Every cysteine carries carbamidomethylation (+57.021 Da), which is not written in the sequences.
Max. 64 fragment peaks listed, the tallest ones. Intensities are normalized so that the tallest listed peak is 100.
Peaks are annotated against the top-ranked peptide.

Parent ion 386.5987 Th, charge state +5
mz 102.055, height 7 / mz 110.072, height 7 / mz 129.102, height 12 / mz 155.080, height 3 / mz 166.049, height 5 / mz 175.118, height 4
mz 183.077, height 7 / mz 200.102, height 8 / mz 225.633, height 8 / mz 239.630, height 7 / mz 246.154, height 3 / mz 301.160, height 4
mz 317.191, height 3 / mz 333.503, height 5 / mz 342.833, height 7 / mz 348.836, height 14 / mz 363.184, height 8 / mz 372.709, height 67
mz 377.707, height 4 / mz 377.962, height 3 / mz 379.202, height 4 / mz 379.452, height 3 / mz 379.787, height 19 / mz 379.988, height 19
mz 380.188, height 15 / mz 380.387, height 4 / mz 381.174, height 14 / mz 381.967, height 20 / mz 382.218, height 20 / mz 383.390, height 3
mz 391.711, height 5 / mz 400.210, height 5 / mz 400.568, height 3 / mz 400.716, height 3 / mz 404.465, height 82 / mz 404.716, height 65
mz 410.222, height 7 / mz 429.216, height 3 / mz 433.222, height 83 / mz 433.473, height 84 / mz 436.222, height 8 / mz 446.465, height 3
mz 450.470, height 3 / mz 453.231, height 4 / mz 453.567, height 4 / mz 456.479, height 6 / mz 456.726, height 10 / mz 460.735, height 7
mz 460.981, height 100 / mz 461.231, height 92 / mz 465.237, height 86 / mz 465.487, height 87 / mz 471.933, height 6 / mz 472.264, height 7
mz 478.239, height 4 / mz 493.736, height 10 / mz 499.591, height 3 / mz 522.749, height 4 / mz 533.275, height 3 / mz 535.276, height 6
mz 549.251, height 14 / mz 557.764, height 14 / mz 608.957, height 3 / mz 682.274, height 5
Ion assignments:
| m/z | ion |
|---|---|
| 175.118 | y1 |
| 246.154 | y2 |
| 317.191 | y3 |
| 372.709 | y7 2+ |
| 410.222 | y12 3+ |
| 453.231 | y13 3+ |
| 200.102 | b2 |
| 535.276 | y10-NH3 2+ |
| 183.077 | b2-NH3 |
| 102.055 | immonium E |
| 453.567 | y13 3+ M+1 |
Peptide call: AQDTREAAARDAREAAAR
How sure: probable, 90%
Modified residues: none; Molecular formula: C75H129N31O29; Precursor mass error: -0.1 ppm; Matched intensity: 11%; Cleavages seen: 7 of 17; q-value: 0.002

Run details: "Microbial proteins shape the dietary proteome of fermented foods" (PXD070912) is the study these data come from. Sample conditions: material: tempeh; extract: SDS lysate, S-Trap tryptic peptides. The enzyme used for digestion was trypsin. Acquired on Orbitrap Exploris 480 with HCD.